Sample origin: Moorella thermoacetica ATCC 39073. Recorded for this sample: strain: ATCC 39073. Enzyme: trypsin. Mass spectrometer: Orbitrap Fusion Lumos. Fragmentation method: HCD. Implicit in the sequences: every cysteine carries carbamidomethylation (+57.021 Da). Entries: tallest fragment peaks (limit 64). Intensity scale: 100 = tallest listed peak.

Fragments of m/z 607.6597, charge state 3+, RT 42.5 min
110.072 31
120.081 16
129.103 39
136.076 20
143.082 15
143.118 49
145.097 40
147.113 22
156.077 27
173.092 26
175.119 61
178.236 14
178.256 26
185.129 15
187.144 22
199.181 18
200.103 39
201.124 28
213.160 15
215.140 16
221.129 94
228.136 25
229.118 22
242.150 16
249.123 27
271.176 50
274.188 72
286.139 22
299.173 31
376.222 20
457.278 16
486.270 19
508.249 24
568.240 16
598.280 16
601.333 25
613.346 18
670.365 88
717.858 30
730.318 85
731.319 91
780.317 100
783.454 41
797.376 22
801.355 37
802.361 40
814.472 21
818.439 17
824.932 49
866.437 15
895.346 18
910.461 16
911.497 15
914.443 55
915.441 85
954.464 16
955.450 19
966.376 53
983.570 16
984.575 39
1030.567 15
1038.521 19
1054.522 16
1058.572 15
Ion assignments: 110.07: imm. H, 145.10: a2, 173.09: b2, 175.12: y1, 271.18: y2-NH3, 299.17: internal QIG, 613.35: y5, 670.37: y6, 783.45: y7, 797.38: b8, 824.93: y15++, 910.46: b9, 911.50: y8, 1038.52: b10
Suggested sequence: TAASTHLDLQIGSTHIR
Chance of being right: 90%
Not ruled out: none
PTMs: none
Elemental formula: C77H129N25O26
Precursor error: +1.8 ppm
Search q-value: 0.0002
Protein match: Hydroxyneurosporene synthase (CrtC) (Moth_1148, Q2RJC7)
Position in protein: 85-101